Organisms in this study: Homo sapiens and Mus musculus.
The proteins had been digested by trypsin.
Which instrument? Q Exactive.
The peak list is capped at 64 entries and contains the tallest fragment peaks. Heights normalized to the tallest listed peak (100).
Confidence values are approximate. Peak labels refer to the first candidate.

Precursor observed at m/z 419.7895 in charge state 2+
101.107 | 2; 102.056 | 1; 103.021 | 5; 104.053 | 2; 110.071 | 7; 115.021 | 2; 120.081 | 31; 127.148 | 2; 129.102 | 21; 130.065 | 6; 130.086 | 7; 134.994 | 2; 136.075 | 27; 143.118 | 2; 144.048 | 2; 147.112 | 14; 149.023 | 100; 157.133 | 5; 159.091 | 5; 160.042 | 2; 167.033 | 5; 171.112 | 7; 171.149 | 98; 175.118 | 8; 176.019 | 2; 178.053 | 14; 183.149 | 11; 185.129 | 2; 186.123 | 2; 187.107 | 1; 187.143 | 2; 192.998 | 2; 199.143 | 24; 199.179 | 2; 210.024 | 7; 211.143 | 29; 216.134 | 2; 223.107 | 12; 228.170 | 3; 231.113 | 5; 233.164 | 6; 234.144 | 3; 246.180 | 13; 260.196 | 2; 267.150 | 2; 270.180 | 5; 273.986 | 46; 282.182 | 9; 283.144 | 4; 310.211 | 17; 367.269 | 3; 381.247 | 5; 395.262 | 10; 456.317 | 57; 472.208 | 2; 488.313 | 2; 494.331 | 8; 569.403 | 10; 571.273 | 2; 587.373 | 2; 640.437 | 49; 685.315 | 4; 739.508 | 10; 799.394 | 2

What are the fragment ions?
147.11 -> y1; 246.18 -> y2; 456.32 -> y4; 569.40 -> y5; 640.44 -> y6; 739.51 -> y7; 199.14 -> b2; 270.18 -> b3; 129.10 -> y1-H2O; 130.09 -> y1-NH3; 228.17 -> y2-H2O; 171.15 -> a2; 282.18 -> internal-ALP; 310.21 -> internal-PLV; 381.25 -> internal-VALP; 395.26 -> internal-ALPL; 101.11 -> K immonium

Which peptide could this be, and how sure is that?
VVALPLVK (prob. 0.99)